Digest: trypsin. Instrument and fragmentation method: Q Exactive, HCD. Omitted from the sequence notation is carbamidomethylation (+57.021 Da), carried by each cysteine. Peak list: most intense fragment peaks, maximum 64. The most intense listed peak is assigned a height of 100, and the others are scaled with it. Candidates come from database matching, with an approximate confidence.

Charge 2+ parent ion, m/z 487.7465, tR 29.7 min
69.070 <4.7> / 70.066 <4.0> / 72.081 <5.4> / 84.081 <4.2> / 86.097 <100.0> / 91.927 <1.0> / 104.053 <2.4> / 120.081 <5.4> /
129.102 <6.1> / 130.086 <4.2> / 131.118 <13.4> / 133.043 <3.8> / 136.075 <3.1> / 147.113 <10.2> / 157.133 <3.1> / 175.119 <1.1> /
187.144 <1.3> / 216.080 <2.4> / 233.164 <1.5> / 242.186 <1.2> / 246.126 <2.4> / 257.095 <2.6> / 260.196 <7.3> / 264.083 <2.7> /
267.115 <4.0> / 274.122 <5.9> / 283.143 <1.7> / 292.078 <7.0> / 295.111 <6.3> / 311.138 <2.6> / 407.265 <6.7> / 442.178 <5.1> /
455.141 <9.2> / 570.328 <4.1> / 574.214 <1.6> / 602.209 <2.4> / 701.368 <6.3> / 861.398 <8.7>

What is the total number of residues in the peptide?
Residue count: 7.

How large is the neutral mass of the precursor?
A neutral mass of 973.478 Da follows from (m/z − 1.00728) × 2.

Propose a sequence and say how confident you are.
ICMYFLK (0.99)

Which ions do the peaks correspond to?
{"imm(K-17)": 84.081, "imm(L/I)": 86.097, "imm(M)": 104.053, "imm(F)": 120.081, "y1-18": 129.102, "y1-17": 130.086, "imm(C(cam))": 133.043, "imm(Y)": 136.075, "y1": 147.113, "y2-18": 242.186, "a2": 246.126, "y2": 260.196, "internal-CM-28": 264.083, "internal-MY-28": 267.115, "b2": 274.122, "internal-YF-28": 283.143, "internal-CM": 292.078, "internal-MY": 295.111, "internal-YF": 311.138, "y3": 407.265, "internal-MYF": 442.178, "internal-CMY": 455.141, "y4": 570.328, "internal-CMYF": 602.209, "y5": 701.368, "y6": 861.398}

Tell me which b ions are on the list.
b2.

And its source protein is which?
Aspartate--ammonia ligase (asnA, A3DBI1, Acetivibrio thermocellus), residues 306 to 312.